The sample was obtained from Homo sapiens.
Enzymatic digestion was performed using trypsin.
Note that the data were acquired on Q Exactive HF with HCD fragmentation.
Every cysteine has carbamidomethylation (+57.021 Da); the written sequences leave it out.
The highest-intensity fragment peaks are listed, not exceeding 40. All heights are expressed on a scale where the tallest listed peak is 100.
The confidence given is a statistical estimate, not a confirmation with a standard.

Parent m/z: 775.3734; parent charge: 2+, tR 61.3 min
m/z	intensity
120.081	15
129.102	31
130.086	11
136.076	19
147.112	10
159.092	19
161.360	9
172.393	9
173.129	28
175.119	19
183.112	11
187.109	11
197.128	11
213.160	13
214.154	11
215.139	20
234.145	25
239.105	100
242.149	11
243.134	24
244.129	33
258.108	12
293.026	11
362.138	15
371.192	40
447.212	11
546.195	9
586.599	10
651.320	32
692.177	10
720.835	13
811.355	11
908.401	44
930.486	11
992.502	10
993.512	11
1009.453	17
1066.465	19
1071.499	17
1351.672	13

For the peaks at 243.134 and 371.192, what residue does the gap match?
Gap 128.058: glutamine (Q), residue mass 128.059.

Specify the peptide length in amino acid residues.
A total of 13 residues.

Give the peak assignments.
y1+ +K = 147.112, y5+ = 651.320, y6+ +C = 811.355, y7+ +P = 908.401, y8+ +T = 1009.453, y9+ +G = 1066.465, b2+ +IE = 243.134, b3+ +Q = 371.192, y1-H2O+ = 129.102, y1-NH3+ = 130.086, a2+ = 215.139, immonium F = 120.081

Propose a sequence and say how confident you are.
IEQLGTPCPEFMK (confident, 99%)

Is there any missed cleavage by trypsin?
Zero missed sites.

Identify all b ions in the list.
b2 and b3.

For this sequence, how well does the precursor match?
+0.4 ppm, based on a calculated m/z of 775.3731.

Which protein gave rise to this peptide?
Mitogen-activated protein kinase 8 (MAPK8, P45983), residues 238 to 250 (other genes whose proteins hold it: 1).